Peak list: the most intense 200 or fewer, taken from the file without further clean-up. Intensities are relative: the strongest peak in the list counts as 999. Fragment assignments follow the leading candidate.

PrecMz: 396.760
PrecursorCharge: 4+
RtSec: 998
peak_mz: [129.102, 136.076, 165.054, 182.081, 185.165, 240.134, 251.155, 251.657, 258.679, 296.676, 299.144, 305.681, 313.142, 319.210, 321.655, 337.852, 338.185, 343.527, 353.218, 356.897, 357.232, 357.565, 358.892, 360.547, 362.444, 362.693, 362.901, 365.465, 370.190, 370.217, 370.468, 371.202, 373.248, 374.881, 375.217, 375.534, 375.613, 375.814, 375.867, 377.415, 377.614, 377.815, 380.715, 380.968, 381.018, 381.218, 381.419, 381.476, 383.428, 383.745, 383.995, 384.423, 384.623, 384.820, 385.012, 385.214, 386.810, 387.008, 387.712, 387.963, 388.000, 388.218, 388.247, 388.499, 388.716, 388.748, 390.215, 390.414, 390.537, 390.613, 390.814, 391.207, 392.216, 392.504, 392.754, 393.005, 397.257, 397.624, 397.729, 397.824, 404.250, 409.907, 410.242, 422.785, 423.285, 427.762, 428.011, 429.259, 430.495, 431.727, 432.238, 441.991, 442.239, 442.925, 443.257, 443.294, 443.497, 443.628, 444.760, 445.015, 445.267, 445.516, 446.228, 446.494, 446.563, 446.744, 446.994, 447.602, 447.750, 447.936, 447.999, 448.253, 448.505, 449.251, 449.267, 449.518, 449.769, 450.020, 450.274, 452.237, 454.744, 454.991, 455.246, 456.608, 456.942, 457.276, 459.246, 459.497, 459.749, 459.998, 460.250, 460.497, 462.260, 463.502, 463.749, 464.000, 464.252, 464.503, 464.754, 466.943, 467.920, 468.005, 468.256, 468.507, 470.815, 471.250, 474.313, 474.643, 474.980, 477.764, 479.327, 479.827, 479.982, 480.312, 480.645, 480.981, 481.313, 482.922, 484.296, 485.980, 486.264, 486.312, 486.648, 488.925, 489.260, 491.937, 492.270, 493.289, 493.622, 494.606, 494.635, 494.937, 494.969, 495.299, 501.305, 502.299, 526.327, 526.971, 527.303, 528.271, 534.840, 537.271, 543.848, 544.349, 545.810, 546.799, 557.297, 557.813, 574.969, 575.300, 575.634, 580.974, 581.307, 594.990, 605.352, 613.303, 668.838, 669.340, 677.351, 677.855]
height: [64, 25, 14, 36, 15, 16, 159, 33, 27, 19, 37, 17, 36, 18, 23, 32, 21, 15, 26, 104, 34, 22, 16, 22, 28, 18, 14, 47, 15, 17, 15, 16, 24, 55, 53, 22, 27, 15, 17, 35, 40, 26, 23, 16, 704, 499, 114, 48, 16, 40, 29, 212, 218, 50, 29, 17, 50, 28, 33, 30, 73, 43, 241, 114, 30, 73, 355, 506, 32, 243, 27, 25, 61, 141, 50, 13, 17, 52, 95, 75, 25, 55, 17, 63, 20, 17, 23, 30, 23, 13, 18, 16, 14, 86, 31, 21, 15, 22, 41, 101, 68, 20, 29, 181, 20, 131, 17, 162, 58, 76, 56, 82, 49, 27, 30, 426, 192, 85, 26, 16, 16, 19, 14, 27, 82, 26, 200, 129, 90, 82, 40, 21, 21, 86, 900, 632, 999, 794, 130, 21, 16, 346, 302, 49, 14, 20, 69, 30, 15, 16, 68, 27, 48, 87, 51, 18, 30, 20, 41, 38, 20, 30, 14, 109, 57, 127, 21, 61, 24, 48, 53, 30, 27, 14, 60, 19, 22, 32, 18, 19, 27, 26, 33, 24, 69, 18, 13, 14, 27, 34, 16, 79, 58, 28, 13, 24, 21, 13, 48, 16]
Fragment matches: 258.679 = y4^2; 373.248 = y6^2; 422.785 = y7^2; 479.327 = y8^2; 543.848 = y9^2; 362.901 = y9^3; 443.294 = y11^3; 485.980 = y12^3; 534.840 = b9^2; 356.897 = b9^3; 479.982 = b12^3; 470.815 = y8-NH3^2; 240.134 = b2-NH3; 353.218 = b3-NH3; 305.681 = b5-NH3^2; 526.327 = b9-NH3^2; 392.504 = precursor-NH3^4; 357.232 = b9^3 13C; 357.565 = b9^3 13C2; 392.754 = precursor-NH3^4 13C; 393.005 = precursor-NH3^4 13C2; 423.285 = y7^2 13C; 443.628 = y11^3 13C; 479.827 = y8^2 13C; 486.312 = y12^3 13C; 486.648 = y12^3 13C2; 544.349 = y9^2 13C
Proposed peptides:
1. KQLKELVTKIKKQ, probability 25%

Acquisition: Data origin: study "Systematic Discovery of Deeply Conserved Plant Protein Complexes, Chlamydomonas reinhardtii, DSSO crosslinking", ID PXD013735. The origin of the sample is Chlamydomonas reinhardtii. Native lysate fractionated on BioSep SEC-s-4000; fractions crosslinked with 0.5 mM DSSO for 1 h, ultrafiltered, reduced/alkylated, digested with trypsin or chymotrypsin, C18 desalted; Orbitrap Fusion Lumos, 135 min data-dependent MS2 (CID) and MS3 (HCD) crosslink method. Sample conditions: run type: fraction series; strain: UTEX 90; material: whole-cell native extract; treatment: DSSO crosslinking (0.5 mM, 1 hour); extract: size exclusion chromatography fraction of native extract; fraction: SEC fraction 6. Proteins were digested with chymotrypsin. Tandem mass spectra were obtained on Orbitrap Fusion Lumos by means of CID fragmentation.